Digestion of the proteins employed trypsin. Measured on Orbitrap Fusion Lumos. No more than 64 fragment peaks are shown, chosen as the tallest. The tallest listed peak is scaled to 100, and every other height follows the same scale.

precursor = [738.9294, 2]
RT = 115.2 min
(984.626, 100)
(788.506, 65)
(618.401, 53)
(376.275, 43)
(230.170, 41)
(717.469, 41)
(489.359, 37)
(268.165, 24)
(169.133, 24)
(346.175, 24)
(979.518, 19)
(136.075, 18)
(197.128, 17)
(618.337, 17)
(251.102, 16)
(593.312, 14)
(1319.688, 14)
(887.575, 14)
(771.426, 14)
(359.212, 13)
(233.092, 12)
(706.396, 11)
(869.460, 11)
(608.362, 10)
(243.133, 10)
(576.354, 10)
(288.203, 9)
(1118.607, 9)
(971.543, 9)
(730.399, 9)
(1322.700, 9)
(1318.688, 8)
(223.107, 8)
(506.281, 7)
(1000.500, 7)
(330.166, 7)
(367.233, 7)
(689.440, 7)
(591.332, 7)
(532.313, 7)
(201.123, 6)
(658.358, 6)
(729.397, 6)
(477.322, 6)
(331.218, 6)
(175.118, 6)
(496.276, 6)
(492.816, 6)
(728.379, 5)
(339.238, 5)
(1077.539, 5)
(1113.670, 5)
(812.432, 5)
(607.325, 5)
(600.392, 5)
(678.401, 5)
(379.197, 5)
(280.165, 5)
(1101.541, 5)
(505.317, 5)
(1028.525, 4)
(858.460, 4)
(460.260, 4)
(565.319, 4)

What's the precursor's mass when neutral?
It comes to 1475.844 Da, via (m/z − 1.00728) × 2.

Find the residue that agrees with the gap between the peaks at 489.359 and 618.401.
Gap: 129.042 | Match: glutamate (E) | Residue mass: 129.043

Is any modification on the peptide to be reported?
Yes, namely a TMT 6/10/11-plex tag on K11.

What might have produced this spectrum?
YSLEPVAVELK[TMT6plex]
Assignment confidence: 99%

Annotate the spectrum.
y1+ (376.275) | y2+ (489.359) | y3+ (618.401) | y4+ (717.469) | y5+ (788.506) | y6+ (887.575) | y7+ (984.626) | y7++ (492.816) | y8+ (1113.670) | b2+ (251.102) | y3-H2O+ (600.392) | b2-H2O+ (233.092) | b3-H2O+ (346.175) | a2+ (223.107) | int(PV-CO) (169.133) | int(PV) (197.128) | int(SL) (201.123) | int(LE) (243.133) | int(PVA) (268.165) | int(SLE) (330.166) | int(PVAV) (367.233) | int(PVAVE) (496.276) | imm Y (136.075) | cleaved tag (230.170)

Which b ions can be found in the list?
b2.